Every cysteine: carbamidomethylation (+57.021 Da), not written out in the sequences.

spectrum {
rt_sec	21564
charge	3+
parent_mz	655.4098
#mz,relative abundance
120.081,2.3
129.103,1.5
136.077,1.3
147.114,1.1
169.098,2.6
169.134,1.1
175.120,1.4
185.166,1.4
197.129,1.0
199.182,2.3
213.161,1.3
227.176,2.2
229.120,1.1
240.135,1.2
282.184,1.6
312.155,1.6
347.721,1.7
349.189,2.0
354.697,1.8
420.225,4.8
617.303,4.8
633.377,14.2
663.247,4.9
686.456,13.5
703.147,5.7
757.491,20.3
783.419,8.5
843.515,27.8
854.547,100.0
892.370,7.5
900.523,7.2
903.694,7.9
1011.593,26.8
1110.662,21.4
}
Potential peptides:
1. KPFFLPLPAVPAATLLLR, high
Elemental formula: C98H158N22O20 | Theoretical neutral mass: 1963.2023 Da | Share of listed intensity explained: 78% | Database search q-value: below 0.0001 | Organism: Toxoplasma gondii | Order not fixed by the main ion series: K1-L5, P6-L7, P8-A9, A13-L17
Peak annotations:
120.081  immonium F
169.098  internal PA
169.134  internal VP-CO
175.120  y1
197.129  internal VP
199.182  internal LL-CO
227.176  internal LL
240.135  internal PAA
282.184  internal LPA
633.377  b5
686.456  y6
757.491  y7
843.515  b7
854.547  y8
1011.593  b9
1110.662  b10

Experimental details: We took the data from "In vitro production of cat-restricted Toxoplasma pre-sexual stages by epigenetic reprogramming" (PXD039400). Species in the dataset: Homo sapiens and Toxoplasma gondii RH. Sample conditions: strain: RH AP2XII-1 mAID / AP2XI-2 mAID; material: infected human foreskin fibroblast cells; genotype: AP2XII-1 and AP2XI-2 conditional double knockdown (auxin-inducible degron); treatment: indole-3-acetic acid (AP2 depletion); time: 48 h; medium: DMEM with 10% fetal bovine serum. Enzymatic digestion was performed using trypsin. For these measurements the instrument was Q Exactive HF.